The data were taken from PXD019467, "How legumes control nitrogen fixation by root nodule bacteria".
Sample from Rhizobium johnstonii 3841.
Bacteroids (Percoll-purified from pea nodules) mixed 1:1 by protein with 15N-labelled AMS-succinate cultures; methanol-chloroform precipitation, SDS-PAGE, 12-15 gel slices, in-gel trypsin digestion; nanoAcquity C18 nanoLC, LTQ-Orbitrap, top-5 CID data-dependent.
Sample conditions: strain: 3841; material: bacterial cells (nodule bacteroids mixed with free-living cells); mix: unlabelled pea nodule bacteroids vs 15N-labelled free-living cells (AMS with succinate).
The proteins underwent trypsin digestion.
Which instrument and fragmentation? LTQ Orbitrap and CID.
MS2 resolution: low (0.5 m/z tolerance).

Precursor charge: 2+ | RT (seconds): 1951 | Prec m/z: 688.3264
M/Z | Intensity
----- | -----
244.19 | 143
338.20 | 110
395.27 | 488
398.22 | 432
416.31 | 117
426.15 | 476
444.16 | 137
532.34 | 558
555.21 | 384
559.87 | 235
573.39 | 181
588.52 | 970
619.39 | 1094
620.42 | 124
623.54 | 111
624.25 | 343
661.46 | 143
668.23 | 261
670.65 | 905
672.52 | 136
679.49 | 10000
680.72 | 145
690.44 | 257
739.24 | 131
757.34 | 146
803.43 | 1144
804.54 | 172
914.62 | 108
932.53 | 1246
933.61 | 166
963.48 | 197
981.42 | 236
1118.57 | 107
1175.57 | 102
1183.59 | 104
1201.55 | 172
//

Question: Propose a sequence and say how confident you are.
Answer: EAGWEIASHGYR
Assignment confidence: near certain, 99%
Close rivals: none found

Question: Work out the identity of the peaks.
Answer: y2 338.20 | y3 395.27 | b4-18 426.15 | y4 532.34 | b5-18 555.21 | y9^2 559.87 | y10^2 588.52 | y5 619.39 | y5 M+1 620.42 | b6-18 668.23 | precursor-18^2 679.49 | y6 690.44 | y7 803.43 | y7 M+1 804.54 | y8 932.53 | y8 M+1 933.61 | b9-18 963.48 | b9 981.42 | b11-18 1183.59 | b11 1201.55

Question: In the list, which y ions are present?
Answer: y2, y3, y4, y5, y6, y7, y8, y9 and y10.

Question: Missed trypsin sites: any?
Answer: No, none.

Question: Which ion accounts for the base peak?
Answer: At m/z 679.49: precursor-18^2, corresponding to the whole peptide after loss of water.